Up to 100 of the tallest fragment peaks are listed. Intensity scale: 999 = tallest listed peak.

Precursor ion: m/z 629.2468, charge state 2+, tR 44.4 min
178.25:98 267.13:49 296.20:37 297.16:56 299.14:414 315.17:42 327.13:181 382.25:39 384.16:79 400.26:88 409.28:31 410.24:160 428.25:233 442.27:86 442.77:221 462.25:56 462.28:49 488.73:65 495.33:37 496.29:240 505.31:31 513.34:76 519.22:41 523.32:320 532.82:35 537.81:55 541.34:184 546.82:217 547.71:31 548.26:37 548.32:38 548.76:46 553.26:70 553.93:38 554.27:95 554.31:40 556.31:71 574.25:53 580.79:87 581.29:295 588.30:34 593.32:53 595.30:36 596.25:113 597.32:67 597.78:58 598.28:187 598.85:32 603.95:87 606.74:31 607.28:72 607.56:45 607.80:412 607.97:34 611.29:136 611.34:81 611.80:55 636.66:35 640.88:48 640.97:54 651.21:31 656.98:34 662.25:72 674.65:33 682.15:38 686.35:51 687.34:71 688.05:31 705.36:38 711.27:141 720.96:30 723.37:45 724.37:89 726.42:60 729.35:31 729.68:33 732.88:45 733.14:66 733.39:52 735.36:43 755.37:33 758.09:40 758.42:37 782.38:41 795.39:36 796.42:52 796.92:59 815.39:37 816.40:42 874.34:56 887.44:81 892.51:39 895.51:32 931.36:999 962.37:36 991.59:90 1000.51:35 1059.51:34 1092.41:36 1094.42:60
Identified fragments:
596.25: y4
711.27: y5
874.34: y6
931.36: y7
1094.42: y8
547.71: y8++
327.13: b2
384.16: b3
662.25: b5
962.37: b7
299.14: a2
Suggested sequence: YYGYDYHNY
Estimated probability: 0.99
PTMs: none; Calculated monoisotopic mass: 1256.4775 Da; Intensity explained: 25%; Protein match: Heterogeneous nuclear ribonucleoprotein Q (SYNCRIP, O60506); Residues: 469-477; Residues whose order the peaks leave open: Y6-H7, N8-Y9

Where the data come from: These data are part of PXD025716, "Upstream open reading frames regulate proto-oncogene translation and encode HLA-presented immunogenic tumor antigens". Sample species: Homo sapiens. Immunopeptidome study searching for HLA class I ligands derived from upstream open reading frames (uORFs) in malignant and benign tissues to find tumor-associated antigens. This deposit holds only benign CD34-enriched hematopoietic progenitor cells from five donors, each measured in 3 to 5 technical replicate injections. Conditions of this sample: material: CD34-enriched hematopoietic progenitor cells from mobilized blood; clinical group: benign (no hematological malignancy); extract: HLA class I peptides (W6/32 immunoaffinity); method: nano-LC-MS/MS, Orbitrap Fusion Lumos, CID, positive. Digestion enzyme: none used. Fragmented by CID.